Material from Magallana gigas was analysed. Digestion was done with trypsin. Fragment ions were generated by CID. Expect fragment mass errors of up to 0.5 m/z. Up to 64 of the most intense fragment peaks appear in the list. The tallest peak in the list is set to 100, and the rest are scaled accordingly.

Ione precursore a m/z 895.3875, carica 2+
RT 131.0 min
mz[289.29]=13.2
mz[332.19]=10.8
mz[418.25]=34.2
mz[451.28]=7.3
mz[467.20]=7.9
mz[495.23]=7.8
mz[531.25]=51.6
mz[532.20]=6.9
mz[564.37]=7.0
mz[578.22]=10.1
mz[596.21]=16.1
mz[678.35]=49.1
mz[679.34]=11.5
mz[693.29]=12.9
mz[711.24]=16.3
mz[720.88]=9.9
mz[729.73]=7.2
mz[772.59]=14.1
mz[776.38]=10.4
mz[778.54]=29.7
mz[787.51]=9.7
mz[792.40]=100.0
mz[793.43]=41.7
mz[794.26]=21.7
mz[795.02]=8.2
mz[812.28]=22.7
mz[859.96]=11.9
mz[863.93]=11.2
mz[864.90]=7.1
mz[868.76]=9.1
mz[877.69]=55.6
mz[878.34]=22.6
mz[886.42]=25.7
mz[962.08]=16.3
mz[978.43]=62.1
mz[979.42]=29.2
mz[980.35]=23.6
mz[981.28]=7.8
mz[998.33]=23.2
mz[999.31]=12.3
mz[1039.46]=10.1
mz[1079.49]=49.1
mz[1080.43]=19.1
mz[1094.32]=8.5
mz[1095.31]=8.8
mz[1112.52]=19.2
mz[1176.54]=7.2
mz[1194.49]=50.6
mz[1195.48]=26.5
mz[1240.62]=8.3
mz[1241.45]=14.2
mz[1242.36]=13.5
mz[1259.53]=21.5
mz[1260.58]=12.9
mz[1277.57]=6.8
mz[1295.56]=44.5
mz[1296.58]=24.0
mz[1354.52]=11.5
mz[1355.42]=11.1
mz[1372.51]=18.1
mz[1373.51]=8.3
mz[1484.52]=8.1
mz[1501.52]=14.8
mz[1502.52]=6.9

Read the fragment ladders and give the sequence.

Precursor m/z 895.3875, charge 2+, neutral mass 1788.760 Da.

y ions in order from the C-terminus, measured from water plus a proton (19.018):
y ion 418.25: +399.23 = a gap that this step does not resolve
y ion 531.25: +113.00 = L/I
y ion 678.35: +147.10 = F
y ion 792.40: +114.05 = N
y ion 978.43: +186.03 = W
y ion 1079.49: +101.06 = T
y ion 1194.49: +115.00 = D
y ion 1295.56: +101.07 = T
Beyond the last y ion, up to the whole peptide (MH+): 494.21 = a gap that this step does not resolve

For the b series, read from the N-terminus and start from a proton (1.007):
b ion 332.19: +331.18 = a gap that this step does not resolve
b ion 495.23: +163.04 = Y
b ion 596.21: +100.98 = T
b ion 711.24: +115.03 = D
b ion 812.28: +101.04 = T
b ion 998.33: +186.05 = W
b ion 1112.52: +114.19 = N
b ion 1259.53: +147.01 = F
b ion 1372.51: +112.98 = L/I
b ion 1501.52: +129.01 = E
Last b -> MH+ - H2O (whole peptide): 270.24 = a gap consistent with N + R

Putting the steps together: [331.18 Da]YTDTWNFLE[270.24 Da]. This is not a full sequence. L is written for L/I.

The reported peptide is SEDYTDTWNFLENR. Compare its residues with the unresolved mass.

331.18 = SED (calculated 331.102)
270.24 = NR (calculated 270.144)
Whole peptide: calculated 1788.759 Da, measured 1788.760.

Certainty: confident, 99%
Fragment assignments:
| m/z | ion |
|---|---|
| 418.25 | y(3) +ENR |
| 531.25 | y(4) +L |
| 678.35 | y(5) +F |
| 792.40 | y(6) +N |
| 978.43 | y(7) +W |
| 1079.49 | y(8) +T |
| 1194.49 | y(9) +D |
| 1295.56 | y(10) +T |
| 729.73 | y(11)²⁺ +Y |
| 787.51 | y(12)²⁺ +D |
| 332.19 | b(3) +SED |
| 495.23 | b(4) +Y |
| 596.21 | b(5) +T |
| 711.24 | b(6) +D |
| 812.28 | b(7) +T |
| 998.33 | b(8) +W |
| 1112.52 | b(9) +N |
| 1259.53 | b(10) +F |
| 1372.51 | b(11) +L |
| 1501.52 | b(12) +E |
| 1176.54 | y(9)-H2O |
| 1277.57 | y(10)-H2O |
| 578.22 | b(5)-H2O |
| 693.29 | b(6)-H2O |
| 1094.32 | b(9)-H2O |
| 1095.31 | b(9)-NH3 |
| 1241.45 | b(10)-H2O |
| 1354.52 | b(11)-H2O |
| 1484.52 | b(12)-NH3 |
| 467.20 | a(4) |
| 886.42 | parent-H2O²⁺ |
| 532.20 | y(4)+i |
| 679.34 | y(5)+i |
| 793.43 | y(6)+i |
| 979.42 | y(7)+i |
| 999.31 | b(8)+i |
| 1080.43 | y(8)+i |
| 1195.48 | y(9)+i |
| 1242.36 | b(10)-H2O+i |
| 1260.58 | b(10)+i |
| 1296.58 | y(10)+i |
| 1355.42 | b(11)-H2O+i |
| 1373.51 | b(11)+i |
| 1502.52 | b(12)+i |